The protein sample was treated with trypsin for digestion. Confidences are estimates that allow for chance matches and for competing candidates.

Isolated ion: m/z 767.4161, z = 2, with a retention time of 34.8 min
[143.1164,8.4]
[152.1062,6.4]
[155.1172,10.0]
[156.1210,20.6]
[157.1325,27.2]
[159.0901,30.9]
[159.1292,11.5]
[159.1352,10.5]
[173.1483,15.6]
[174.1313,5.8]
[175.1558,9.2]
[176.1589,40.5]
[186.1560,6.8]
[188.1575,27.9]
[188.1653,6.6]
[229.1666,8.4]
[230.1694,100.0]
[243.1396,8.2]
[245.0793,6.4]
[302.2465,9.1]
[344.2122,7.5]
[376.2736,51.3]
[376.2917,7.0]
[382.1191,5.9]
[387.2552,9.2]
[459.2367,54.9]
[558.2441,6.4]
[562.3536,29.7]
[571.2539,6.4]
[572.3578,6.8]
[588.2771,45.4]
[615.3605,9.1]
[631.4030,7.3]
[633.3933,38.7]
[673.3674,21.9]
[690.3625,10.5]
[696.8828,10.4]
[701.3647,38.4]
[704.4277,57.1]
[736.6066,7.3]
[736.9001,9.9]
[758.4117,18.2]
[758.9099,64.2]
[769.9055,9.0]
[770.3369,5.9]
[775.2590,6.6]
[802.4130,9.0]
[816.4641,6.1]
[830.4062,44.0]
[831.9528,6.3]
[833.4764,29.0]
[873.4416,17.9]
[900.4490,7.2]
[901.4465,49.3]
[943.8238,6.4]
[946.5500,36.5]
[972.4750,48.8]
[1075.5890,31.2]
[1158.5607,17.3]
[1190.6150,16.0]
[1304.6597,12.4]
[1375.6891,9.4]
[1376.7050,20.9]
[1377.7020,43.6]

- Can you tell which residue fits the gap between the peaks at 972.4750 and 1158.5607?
  The two peaks differ by 186.0857; this matches tryptophan (W), residue mass 186.0793.

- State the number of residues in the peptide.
  A total of 9 residues.

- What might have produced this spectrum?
  [+229.1629]-NDELEAAWK[+229.1629] 99%

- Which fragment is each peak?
  * 376.2736 = y1 +K[+229.1629]
* 562.3536 = y2 +W
* 633.3933 = y3 +A
* 704.4277 = y4 +A
* 833.4764 = y5 +E
* 946.5500 = y6 +L
* 1075.5890 = y7 +E
* 1190.6150 = y8 +D
* 344.2122 = b1 +[+229.1629]-N
* 459.2367 = b2 +D
* 588.2771 = b3 +E
* 701.3647 = b4 +L
* 830.4062 = b5 +E
* 901.4465 = b6 +A
* 972.4750 = b7 +A
* 1158.5607 = b8 +W
* 571.2539 = b3-17
* 673.3674 = a4
* 802.4130 = a5
* 758.4117 = prec-18^2+
* 758.9099 = prec-17^2+
* 159.0901 = imm. W
* 230.1694 = tag ion

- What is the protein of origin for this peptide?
  Glucose-6-phosphate 1-dehydrogenase (HaLaN_06760, A0A699YPV1, Haematococcus lacustris), residues 75 to 83.

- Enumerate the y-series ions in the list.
  y1, y2, y3, y4, y5, y6, y7 and y8.

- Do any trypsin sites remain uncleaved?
  There are none.